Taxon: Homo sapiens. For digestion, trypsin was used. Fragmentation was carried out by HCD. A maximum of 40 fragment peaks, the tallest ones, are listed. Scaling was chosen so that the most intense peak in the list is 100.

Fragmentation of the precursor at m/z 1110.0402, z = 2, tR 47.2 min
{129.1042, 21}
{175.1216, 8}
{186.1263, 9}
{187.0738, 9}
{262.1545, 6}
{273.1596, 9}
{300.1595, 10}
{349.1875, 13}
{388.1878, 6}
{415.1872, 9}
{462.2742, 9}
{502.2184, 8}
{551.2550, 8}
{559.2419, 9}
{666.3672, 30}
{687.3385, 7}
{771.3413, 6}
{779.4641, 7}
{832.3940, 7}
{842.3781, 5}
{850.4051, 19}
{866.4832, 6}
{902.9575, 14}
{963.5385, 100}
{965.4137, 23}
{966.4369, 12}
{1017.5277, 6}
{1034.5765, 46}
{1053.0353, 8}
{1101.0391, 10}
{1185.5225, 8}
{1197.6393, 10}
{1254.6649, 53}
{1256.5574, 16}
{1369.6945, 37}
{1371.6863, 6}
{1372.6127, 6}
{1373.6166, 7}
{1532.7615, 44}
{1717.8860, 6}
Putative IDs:
- DALDSGKYN(+0.98)GYAPSIGFLSSR - 0.99
Mods: deamidation on N9
Calculated monoisotopic mass: 2218.0542 Da
Precursor error: +5.2 ppm
Bonds covered: 17 of 20
Source protein: Tyrosine aminotransferase (TAT, P17735)
Protein positions: 99-119
Observed mass: 2218.066 Da
Order not fixed by the main ion series: D1-A2, S14-I15, G16-F17
Identified fragments: y1 (175.12) | int GK (186.13) | b2 (187.07) | y2 (262.15) | int SGK (273.16) | b3 (300.16) | y3 (349.19) | int DSGK (388.19) | b4 (415.19) | y4 (462.27) | b5 (502.22) | b6 (559.24) | y6 (666.37) | b7 (687.34) | b8-H2O (832.39) | b8 (850.41) | y8 (866.48) | y17^2 (902.96) | y9 (963.54) | y10 (1034.58) | precursor-H2O^2 (1101.04) | b11 (1185.52) | y11 (1197.64) | y12 (1254.66) | b12 (1256.56) | y13 (1369.69) | y14 (1532.76) | y16 (1717.89)